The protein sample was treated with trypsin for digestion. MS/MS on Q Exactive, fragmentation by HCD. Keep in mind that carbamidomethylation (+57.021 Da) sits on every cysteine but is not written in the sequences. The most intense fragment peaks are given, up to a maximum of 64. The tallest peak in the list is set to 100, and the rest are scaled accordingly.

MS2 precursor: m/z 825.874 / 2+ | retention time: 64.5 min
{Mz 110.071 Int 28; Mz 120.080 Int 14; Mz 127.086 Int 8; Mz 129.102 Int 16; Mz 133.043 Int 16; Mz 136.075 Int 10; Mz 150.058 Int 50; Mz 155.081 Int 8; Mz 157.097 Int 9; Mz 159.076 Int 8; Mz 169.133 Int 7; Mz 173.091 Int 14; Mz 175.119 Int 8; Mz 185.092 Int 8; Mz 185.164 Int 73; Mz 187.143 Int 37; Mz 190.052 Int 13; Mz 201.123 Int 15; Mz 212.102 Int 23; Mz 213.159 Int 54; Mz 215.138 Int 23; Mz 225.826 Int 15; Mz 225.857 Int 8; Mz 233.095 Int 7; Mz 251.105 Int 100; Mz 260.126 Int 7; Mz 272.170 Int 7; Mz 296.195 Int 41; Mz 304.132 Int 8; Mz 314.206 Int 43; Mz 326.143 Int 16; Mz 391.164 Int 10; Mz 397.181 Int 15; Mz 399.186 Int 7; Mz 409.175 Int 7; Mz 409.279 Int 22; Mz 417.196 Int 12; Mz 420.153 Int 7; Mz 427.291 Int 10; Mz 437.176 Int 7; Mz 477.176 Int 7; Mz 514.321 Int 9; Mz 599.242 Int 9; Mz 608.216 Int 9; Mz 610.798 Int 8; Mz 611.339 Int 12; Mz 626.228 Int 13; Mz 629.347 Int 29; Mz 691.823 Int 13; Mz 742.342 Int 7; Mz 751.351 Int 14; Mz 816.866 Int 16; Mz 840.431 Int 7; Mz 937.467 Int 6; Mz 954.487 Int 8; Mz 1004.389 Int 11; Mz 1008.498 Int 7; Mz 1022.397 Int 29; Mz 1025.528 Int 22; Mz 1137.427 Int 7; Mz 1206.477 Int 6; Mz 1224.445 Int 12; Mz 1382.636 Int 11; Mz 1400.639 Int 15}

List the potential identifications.
1. IVTISDPNNAGCSATM, 0.99

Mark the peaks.
133.043 [imm. C(cam)], 150.058 [y1], 155.081 [internal AT-H2O], 159.076 [internal SA], 173.091 [internal AT], 185.164 [a2], 187.143 [internal TI-CO], 201.123 [internal VT], 212.102 [internal PN], 213.159 [b2], 215.138 [internal TI], 233.095 [y2-H2O], 251.105 [y2], 260.126 [internal SAT], 296.195 [b3-H2O], 304.132 [y3-H2O], 314.206 [b3], 326.143 [internal PNN], 391.164 [y4-H2O], 397.181 [internal PNNA], 409.175 [y4], 409.279 [b4-H2O], 417.196 [internal TISD], 420.153 [internal CSAT], 427.291 [b4], 514.321 [b5], 608.216 [y6-H2O], 611.339 [b6-H2O], 626.228 [y6], 629.347 [b6], 816.866 [p-H2O++], 937.467 [b9-NH3], 954.487 [b9], 1004.389 [y10-H2O], 1008.498 [b10-NH3], 1022.397 [y10], 1025.528 [b10], 1137.427 [y11], 1224.445 [y12], 1382.636 [b14-H2O], 1400.639 [b14]

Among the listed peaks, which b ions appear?
b2, b3, b4, b5, b6, b9, b10 and b14.

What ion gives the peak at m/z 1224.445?
The peak at m/z 1224.445 is assigned to y12, which represents the last 12 residues (SDPNNAGCSATM), charge 1+.